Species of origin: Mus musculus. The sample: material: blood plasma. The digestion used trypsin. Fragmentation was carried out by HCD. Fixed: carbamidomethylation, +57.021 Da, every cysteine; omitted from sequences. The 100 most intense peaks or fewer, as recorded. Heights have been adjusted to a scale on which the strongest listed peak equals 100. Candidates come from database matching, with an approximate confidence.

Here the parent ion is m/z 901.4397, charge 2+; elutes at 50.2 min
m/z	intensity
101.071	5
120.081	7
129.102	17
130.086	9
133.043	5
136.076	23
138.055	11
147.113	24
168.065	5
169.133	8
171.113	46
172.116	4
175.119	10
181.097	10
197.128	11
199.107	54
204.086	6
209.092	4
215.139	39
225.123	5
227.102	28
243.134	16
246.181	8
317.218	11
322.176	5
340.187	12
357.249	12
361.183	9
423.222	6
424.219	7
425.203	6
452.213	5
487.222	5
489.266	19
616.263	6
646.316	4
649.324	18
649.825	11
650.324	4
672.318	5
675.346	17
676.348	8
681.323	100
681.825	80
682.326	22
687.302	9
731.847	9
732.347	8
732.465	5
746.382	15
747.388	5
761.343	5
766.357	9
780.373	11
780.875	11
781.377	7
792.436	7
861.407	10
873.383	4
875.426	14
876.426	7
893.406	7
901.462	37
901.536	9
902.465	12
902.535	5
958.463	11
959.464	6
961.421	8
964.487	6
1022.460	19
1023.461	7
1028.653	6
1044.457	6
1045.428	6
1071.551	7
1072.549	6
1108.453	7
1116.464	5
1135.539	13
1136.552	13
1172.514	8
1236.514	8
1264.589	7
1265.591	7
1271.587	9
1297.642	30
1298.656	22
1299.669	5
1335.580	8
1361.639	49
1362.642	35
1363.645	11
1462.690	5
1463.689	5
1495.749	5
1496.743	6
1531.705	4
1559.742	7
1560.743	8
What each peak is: 147.113 y1; 246.181 y2; 317.218 y3; 489.266 y5; 675.346 y6; 746.382 y7; 875.426 y8; 1022.460 y9; 1135.539 y10; 1264.589 y11; 1361.639 y12; 681.323 y12^2; 1462.690 y13; 731.847 y13^2; 1559.742 y14; 780.373 y14^2; 243.134 b2; 340.187 b3; 129.102 y1-18; 130.086 y1-17; 958.463 y9-64; 1071.551 y10-64; 1297.642 y12-64; 672.318 y12-18^2; 1495.749 y14-64; 225.123 b2-18; 322.176 b3-18; 423.222 b4-18; 649.324 b6-18; 215.139 a2; 171.113 internal AV; 181.097 internal PT-18; 199.107 internal PT; 209.092 internal PE-18; 227.102 internal PE; 425.203 internal PTPE; 487.222 internal PELM(+15.99); 616.263 internal PELM(+15.99)E; 687.302 internal PELM(+15.99)EA; 172.116 internal AV+i; 650.324 b6-18+i; 676.348 y6+i; 681.825 y12^2+i; 682.326 y12^2+2i; 732.347 y13^2+i; 747.388 y7+i; 780.875 y14^2+i; 781.377 y14^2+2i; 876.426 y8+i; 959.464 y9-64+i; 1023.461 y9+i; 1072.549 y10-64+i; 1136.552 y10+i; 1265.591 y11+i; 1298.656 y12-64+i; 1299.669 y12-64+2i; 1362.642 y12+i; 1363.645 y12+2i; 1463.689 y13+i; 1496.743 y14-64+i; 1560.743 y14+i
Leading candidate: ELPTPELM(+15.99)EAWGDAVK
Conf.: near certain
Lower-ranked matches: none in contention
PTMs: oxidation on M8; Elemental formula: C80H124N18O27S; Mass error: +2.5 ppm; Explained intensity: 75%; Bonds covered: 13 of 15; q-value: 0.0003; From protein: Complement component C8 beta chain (C8b, Q8BH35); Protein's organism: Mus musculus; Residues whose order the peaks leave open: E1-L2, G12-D13